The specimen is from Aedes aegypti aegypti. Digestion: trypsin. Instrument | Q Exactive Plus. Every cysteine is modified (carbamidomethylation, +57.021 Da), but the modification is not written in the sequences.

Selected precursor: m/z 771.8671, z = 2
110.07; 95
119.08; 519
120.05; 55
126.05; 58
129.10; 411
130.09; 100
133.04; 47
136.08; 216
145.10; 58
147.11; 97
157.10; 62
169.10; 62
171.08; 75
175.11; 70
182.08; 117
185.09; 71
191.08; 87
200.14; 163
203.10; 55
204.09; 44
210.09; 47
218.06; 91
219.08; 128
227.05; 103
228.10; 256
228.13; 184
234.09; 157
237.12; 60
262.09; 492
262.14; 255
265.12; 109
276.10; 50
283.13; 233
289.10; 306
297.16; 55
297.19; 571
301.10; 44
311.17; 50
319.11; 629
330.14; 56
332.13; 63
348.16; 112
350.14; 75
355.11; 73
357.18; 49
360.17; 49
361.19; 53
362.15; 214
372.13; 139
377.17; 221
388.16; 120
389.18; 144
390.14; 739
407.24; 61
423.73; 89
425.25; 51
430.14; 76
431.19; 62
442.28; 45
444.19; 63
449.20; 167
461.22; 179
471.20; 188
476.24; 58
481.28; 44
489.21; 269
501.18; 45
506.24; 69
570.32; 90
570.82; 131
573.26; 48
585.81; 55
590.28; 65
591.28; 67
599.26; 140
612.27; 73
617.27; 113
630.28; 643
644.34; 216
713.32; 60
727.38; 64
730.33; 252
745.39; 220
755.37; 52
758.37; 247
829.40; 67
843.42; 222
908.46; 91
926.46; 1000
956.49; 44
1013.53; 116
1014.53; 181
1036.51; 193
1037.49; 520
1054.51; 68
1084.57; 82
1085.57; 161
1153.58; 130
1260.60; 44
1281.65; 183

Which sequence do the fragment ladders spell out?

The precursor ion (m/z 771.8671, charge 2+) has a neutral mass of 1541.720 Da.

We read the y series from the C-terminus, starting from water plus a proton (19.018):
y1 182.08: +163.06 = Y
y2 283.13: +101.05 = T
y ion 630.28: +347.15 = an unread stretch
y ion 758.37: +128.09 = K
y ion 829.40: +71.03 = A
y ion 926.46: +97.06 = P
y ion 1054.51: +128.05 = Q
y ion 1153.58: +99.07 = V
y ion 1281.65: +128.07 = a gap that fits Q, or A + G (order open)
Beyond the last y ion, up to the whole peptide (MH+): 261.08 = a gap that fits C(+57.02) + T, or M(+15.99) + N (order open)

The b ions, taken from the N-terminus, build up from a proton (1.007):
b2 262.09: +261.08 = a gap that fits C(+57.02) + T, or M(+15.99) + N (order open)
b3 319.11: +57.02 = G
b4 390.14: +71.03 = A
b5 489.21: +99.07 = V
b6 617.27: +128.06 = Q
b ion 1260.60: +643.33 = an unread stretch
Subtracting water and the last b ion from MH+: 264.12 = a gap that fits T + Y (order open)

Result: [gap 261.08]GAVQPAK[gap 347.15]TY, incomplete where a mass is shown.

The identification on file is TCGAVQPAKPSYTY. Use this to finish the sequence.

Gap 261.08 -> TC[+57.0215] (261.078)
Gap 347.15 -> PSY (347.148)
The peptide's calculated mass is 1541.718 Da.

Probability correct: 99%
Ion assignments:
| m/z | ion |
|---|---|
| 133.04 | imm C(cam) |
| 136.08 | imm Y |
| 157.10 | internal PS-CO |
| 169.10 | internal PA |
| 182.08 | y1 |
| 185.09 | internal PS |
| 200.14 | internal AK |
| 218.06 | internal CG |
| 228.13 | internal VQ |
| 234.09 | a2 |
| 262.09 | b2 |
| 265.12 | y2-H2O |
| 283.13 | y2 |
| 289.10 | internal CGA |
| 297.16 | internal QPA |
| 297.19 | internal PAK |
| 301.10 | b3-H2O |
| 319.11 | b3 |
| 330.14 | internal PSY-H2O |
| 348.16 | internal PSY |
| 362.15 | a4 |
| 372.13 | b4-H2O |
| 388.16 | internal CGAV |
| 390.14 | b4 |
| 425.25 | internal QPAK |
| 449.20 | internal PSYT |
| 461.22 | a5 |
| 471.20 | b5-H2O |
| 489.21 | b5 |
| 599.26 | b6-H2O |
| 612.27 | y5-H2O |
| 617.27 | b6 |
| 630.28 | y5 |
| 644.34 | internal PAKPSY |
| 758.37 | y6 |
| 829.40 | y7 |
| 908.46 | y8-H2O |
| 926.46 | y8 |
| 1036.51 | y9-H2O |
| 1037.49 | y9-NH3 |
| 1054.51 | y9 |
| 1153.58 | y10 |
| 1260.60 | b12 |
| 1281.65 | y12 |